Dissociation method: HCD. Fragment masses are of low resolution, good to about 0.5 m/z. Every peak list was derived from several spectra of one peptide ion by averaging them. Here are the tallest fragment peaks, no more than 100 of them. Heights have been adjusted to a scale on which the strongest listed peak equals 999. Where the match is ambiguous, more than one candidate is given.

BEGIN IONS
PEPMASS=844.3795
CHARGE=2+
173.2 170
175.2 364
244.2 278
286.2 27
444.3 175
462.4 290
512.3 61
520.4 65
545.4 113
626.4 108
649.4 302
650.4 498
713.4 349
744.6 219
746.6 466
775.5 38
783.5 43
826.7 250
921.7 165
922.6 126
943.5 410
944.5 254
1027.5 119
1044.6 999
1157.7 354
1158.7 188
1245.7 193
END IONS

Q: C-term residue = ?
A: Arginine, written R.

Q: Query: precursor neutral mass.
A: It comes to 1686.744 Da, via (m/z − 1.00728) × 2.

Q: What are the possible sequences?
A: AENESLTTENHSAER
Conf.: 99%

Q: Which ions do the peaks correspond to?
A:
- 175.2: y1
- 462.4: y4
- 713.4: y6
- 943.5: y8
- 1044.6: y9
- 1157.7: y10
- 744.6: y13++
- 286.2: y2-H2O
- 1027.5: y9-NH3
- 626.4: b6-H2O
- 173.2: a2
- 444.3: b4 or y4-H2O
- 944.5: y8 isotope
- 1158.7: y10 isotope

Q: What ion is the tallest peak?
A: m/z 1044.6 represents y9, namely the last 9 residues (TTENHSAER), charge 1+.

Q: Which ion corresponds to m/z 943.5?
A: The signal at m/z 943.5 is annotated y8: the last 8 residues (TENHSAER), charge 1+.